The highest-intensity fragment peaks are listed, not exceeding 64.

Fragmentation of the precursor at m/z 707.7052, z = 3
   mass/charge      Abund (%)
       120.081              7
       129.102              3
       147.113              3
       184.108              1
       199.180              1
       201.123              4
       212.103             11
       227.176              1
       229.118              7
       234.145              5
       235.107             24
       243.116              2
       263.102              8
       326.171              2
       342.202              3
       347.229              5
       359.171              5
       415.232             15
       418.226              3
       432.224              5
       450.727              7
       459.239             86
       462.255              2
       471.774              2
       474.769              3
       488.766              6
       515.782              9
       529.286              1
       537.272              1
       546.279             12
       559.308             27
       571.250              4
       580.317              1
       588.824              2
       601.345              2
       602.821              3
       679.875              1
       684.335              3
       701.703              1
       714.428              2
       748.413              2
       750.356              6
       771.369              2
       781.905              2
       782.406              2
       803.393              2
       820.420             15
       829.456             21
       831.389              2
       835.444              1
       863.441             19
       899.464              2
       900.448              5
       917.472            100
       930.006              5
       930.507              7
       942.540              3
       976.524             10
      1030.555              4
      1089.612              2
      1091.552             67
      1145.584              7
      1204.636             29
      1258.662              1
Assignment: DFPRSFLLDLPNFPDLSK
Conf.: 0.99
Mods: none
Molecular formula: C100H149N23O28
Calculated monoisotopic mass: 2120.0942 Da
Precursor error: -0.2 ppm
Matched intensity: 90%
Cleavages seen: 12 of 17
Order not fixed by the main ion series: D1-F2, P3-F6, N12-F13
Peak annotations: 917.472 = y8+, 459.239 = y8++, 1091.552 = b9+, 1204.636 = b10+, 559.308 = y5+, 235.107 = a2+, 863.441 = b7+, 820.420 = y7+, 546.279 = b9++, 212.103 = internal-PN, 976.524 = b8+, 515.782 = y9++, 263.102 = b2+, 120.081 = imm. F, 450.727 = y8-NH3++, 229.118 = internal-LD, 1145.584 = y10+, 930.507 = y16++ 13C, 488.766 = b8++, 750.356 = b6+, 234.145 = y2+, 359.171 = internal-PNF, 930.006 = y16++, 347.229 = y3+, 900.448 = y8-NH3+, 432.224 = b7++, 1030.555 = y9+, 571.250 = internal-PNFPD, 201.123 = internal-LS, 684.335 = internal-PNFPDL, 342.202 = internal-LLD, 129.102 = y1-H2O+, 147.113 = y1+, 602.821 = b10++, 782.406 = b13++ 13C, 899.464 = y8-H2O+, 601.345 = internal-PRSFL, 326.171 = internal-DLP, 781.905 = b13++, 462.255 = y4+, 714.428 = internal-PRSFLL, 803.393 = y7-NH3+, 184.108 = internal-PN-CO, 199.180 = internal-LL-CO, 227.176 = internal-LL, 835.444 = a7+, 701.703 = precursor-H2O+++, 1258.662 = y11+, 537.272 = b9-H2O++

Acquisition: The sample: run type: standard. MS2 fragmentation method: HCD. The peptides are synthetic standards.